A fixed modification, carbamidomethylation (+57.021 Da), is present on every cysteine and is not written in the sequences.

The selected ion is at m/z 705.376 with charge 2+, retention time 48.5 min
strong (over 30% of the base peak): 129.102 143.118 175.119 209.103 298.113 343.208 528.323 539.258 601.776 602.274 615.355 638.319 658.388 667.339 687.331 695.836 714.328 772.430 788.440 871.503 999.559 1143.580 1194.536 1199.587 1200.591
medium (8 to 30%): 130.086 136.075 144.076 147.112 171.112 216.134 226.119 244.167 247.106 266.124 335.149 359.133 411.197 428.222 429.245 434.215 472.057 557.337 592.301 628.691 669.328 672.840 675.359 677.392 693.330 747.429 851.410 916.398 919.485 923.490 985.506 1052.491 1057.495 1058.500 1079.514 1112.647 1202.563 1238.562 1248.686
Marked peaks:
175.119  y1
298.113  b3
343.208  y3
411.197  b4
539.258  b5
557.337  y5
638.319  b6
658.388  y6
772.430  y7
871.503  y8
999.559  y9
1112.647  y10
Suggested sequence: SGH(ox)LQVNTTLPAR (moderate)

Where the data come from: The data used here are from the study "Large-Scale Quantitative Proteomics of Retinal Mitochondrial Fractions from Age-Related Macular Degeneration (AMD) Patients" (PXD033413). Biological source: Homo sapiens. Sample details: material: retinal pigment epithelium, organelle-enriched fraction; clinical group: no AMD (Minnesota Grading System stage 1). Digestion was done with trypsin. Spectra from Orbitrap Fusion Lumos.